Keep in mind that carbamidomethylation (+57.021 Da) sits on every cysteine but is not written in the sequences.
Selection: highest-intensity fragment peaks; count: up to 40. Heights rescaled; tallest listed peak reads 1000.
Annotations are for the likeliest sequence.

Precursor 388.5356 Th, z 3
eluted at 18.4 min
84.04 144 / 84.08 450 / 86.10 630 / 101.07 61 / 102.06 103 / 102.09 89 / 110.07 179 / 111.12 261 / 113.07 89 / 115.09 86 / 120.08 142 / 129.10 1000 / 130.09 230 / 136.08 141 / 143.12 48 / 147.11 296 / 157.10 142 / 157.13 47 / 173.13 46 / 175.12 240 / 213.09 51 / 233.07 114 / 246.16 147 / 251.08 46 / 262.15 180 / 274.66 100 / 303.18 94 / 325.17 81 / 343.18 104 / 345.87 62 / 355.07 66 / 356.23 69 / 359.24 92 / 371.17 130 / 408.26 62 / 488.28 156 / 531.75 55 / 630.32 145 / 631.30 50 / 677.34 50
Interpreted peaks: {"175.12": "y1 +R", "356.23": "b4", "120.08": "b3-H2O^2", "84.04": "Imm-E-H2O", "84.08": "Imm-K-NH3", "86.10": "Imm-L/I", "102.06": "Imm-E"}
First choice: KGAVLPEM[Oxidation]M[Oxidation]R - weak, 60% / another sequence or form - weak, 40%
Observed mass: 1162.585 Da

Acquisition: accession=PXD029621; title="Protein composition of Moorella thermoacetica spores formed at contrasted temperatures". Taxon: Moorella thermoacetica ATCC 39073. Spores lysed by bead beating, proteins given a short SDS-PAGE migration and in-gel trypsin digestion; nanoLC C18 75-min gradient on a Q Exactive Plus, data-dependent HCD, label-free spectral counting. Sample details: strain: ATCC 39073; material: spores; treatment: sporulation at 55 °C; medium: meat liver agar; extract: total spore protein extract. The digesting enzyme was trypsin. The instrument in this experiment was Exactive Plus; ions were fragmented by HCD.